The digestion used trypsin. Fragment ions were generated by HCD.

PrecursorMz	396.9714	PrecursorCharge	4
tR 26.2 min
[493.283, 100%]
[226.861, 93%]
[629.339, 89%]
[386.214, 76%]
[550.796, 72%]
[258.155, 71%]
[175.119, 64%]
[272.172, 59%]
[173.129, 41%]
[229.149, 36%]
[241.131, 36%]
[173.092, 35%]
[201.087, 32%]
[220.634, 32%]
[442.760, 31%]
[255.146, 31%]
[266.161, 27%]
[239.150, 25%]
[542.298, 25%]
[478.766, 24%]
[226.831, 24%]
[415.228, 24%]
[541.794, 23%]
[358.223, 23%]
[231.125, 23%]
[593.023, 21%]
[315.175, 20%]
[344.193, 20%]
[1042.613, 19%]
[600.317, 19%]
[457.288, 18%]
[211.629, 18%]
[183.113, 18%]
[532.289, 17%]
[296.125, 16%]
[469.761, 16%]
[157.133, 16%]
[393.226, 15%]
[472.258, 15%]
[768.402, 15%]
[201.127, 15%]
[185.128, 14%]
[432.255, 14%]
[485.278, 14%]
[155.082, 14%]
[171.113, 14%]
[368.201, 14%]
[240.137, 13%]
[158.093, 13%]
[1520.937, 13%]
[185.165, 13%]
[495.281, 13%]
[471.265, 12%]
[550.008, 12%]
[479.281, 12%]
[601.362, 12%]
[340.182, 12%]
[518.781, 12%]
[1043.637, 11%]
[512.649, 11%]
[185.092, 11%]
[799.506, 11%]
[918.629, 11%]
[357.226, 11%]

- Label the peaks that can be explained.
  y1 175.119
y2 272.172
y4 532.289
y5 629.339
y5++ 315.175
y6++ 393.226
y7++ 442.760
y8++ 493.283
y9++ 550.796
y12+++ 495.281
b2 258.155
b3 386.214
b4 485.278
b5 600.317
b8++ 478.766
y1-NH3 158.093
y2-NH3 255.146
y6-NH3 768.402
y9-H2O++ 541.794
b2-NH3 241.131
b3-H2O 368.201
b8-H2O++ 469.761
b9-NH3++ 518.781
a3 358.223
a4 457.288
internal TVR 357.226
y9-H2O++ iso1 542.298

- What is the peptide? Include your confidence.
  TRQVDTVRPPYPR (prob. 99%)

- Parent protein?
  Vitronectin (VTN, F6V881), residues 458 to 470.

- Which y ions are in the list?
  y1, y2, y4, y5, y6, y7, y8, y9 and y12.